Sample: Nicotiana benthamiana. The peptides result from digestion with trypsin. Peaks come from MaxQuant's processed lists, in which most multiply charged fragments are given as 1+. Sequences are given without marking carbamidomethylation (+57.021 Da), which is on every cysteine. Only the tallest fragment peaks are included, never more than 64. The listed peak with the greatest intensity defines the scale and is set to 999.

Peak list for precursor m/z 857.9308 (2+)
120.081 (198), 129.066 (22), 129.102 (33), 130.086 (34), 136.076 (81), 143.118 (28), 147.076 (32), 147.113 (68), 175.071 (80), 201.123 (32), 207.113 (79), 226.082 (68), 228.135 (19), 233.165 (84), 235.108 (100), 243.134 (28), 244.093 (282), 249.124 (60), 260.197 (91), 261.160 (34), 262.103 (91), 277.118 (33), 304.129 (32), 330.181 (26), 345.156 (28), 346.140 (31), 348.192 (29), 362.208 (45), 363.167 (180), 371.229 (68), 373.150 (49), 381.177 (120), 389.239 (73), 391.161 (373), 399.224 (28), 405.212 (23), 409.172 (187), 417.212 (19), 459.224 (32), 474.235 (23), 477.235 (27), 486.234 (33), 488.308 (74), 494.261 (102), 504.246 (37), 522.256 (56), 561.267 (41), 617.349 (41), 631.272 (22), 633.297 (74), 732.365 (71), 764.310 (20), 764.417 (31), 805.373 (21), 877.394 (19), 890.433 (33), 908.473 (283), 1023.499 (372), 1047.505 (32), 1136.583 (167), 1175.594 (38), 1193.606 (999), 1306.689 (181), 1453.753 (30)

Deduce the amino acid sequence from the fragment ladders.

With a charge of 2+, the precursor at m/z 857.9308 amounts to 1713.847 Da as a neutral molecule.

y ladder as read from the C-terminus, with water plus a proton (19.018) as the base:
y1 147.113: +128.095 = K
y2 260.197: +113.084 = L/I
y3 389.239: +129.042 = E
y4 488.308: +99.069 = V
y5 617.349: +129.041 = E
y6 764.417: +147.068 = F
y8 908.473: +144.056 = possibly G + S
y9 1023.499: +115.026 = D
y10 1136.583: +113.084 = L/I
y11 1193.606: +57.023 = G
y12 1306.689: +113.083 = L/I
y13 1453.753: +147.064 = F
Last y ion to whole peptide (MH+): 261.10 = possibly F + N

b ladder, read from the N-terminal end, beginning with a proton (1.007):
b2 175.071: +174.064 = perhaps S + S
b3 262.103: +87.032 = S
b4 409.172: +147.069 = F
b5 522.256: +113.084 = L/I

Combined: [174.064]SFLGLD[144.056]FEVELK. These steps give only the mass of each gap. Leu and Ile weigh the same, so both are written L.

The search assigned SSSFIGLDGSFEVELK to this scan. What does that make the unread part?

The gap of 174.064 is SS, calculated 174.064.
The gap of 144.056 is GS, calculated 144.053.
Peptide mass: 1713.846 Da (calculated).

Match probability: 99%
Annotated peaks: 120.081 imm(F); 129.102 y1-H2O; 130.086 y1-NH3; 147.076 a2; 147.113 y1; 175.071 b2; 207.113 int SF-CO; 233.165 int FI-CO; 235.108 int SF; 243.134 int EL; 244.093 b3-H2O; 249.124 int FE-CO; 260.197 y2; 261.160 int FI; 262.103 b3; 277.118 int FE; 330.181 int SFI-H2O; 348.192 int SFI; 371.229 y3-H2O; 381.177 a4; 389.239 y3; 391.161 b4-H2O; 399.224 int IGLD; 405.212 int SFIG; 409.172 b4; 488.308 y4; 494.261 a5; 504.246 b5-H2O; 522.256 b5; 561.267 b6-H2O; 617.349 y5; 764.417 y6; 908.473 y8; 1023.499 y9; 1136.583 y10; 1175.594 y11-H2O; 1193.606 y11; 1306.689 y12; 1453.753 y13